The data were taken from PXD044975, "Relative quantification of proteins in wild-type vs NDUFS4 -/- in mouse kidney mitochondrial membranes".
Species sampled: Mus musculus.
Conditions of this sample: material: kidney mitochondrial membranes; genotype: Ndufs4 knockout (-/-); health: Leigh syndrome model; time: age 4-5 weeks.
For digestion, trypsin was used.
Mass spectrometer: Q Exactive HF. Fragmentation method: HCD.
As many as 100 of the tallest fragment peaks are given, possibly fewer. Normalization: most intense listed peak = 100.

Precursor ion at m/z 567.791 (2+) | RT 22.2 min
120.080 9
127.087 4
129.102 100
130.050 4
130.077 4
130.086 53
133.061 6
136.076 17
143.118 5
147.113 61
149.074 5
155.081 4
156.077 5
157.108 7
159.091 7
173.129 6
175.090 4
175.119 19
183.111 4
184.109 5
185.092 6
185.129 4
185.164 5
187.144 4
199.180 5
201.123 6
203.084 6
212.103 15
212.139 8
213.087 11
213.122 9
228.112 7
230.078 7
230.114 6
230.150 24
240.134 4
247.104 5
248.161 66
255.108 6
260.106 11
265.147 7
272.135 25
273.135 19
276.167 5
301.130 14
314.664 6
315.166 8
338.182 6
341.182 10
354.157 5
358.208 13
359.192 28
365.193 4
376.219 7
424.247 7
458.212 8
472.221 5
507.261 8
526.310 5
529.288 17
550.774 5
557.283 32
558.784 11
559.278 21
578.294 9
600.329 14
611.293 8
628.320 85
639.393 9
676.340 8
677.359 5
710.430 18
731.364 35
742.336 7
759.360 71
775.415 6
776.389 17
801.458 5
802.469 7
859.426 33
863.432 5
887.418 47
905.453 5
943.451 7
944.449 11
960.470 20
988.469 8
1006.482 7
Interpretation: RDWVAMQTK (99%)
Mods: none; Formula: C49H79N15O14S; Matched intensity: 70%; Bond coverage: 7 of 8; Precursor neutral mass: 1133.567 Da; Termini: one end was not made by the enzyme; Order taken from the database: R1-D2
Marked peaks: 147.113 -> y1; 248.161 -> y2; 376.219 -> y3; 507.261 -> y4; 578.294 -> y5; 677.359 -> y6; 272.135 -> b2; 458.212 -> b3; 557.283 -> b4; 628.320 -> b5; 314.664 -> b5^2+; 759.360 -> b6; 887.418 -> b7; 988.469 -> b8; 129.102 -> y1-H2O; 130.086 -> y1-NH3; 230.150 -> y2-H2O; 358.208 -> y3-H2O; 359.192 -> y3-NH3; 255.108 -> b2-NH3; 611.293 -> b5-NH3; 742.336 -> b6-NH3; 529.288 -> a4; 600.329 -> a5; 731.364 -> a6; 859.426 -> a7; 960.470 -> a8; 558.784 -> prec-H2O^2+; 559.278 -> prec-NH3^2+; 175.090 -> AM-CO internal; 203.084 -> AM internal; 212.103 -> QT-H2O internal; 230.114 -> QT internal; 260.106 -> MQ internal; 472.221 -> DWVA internal; 159.091 -> W immonium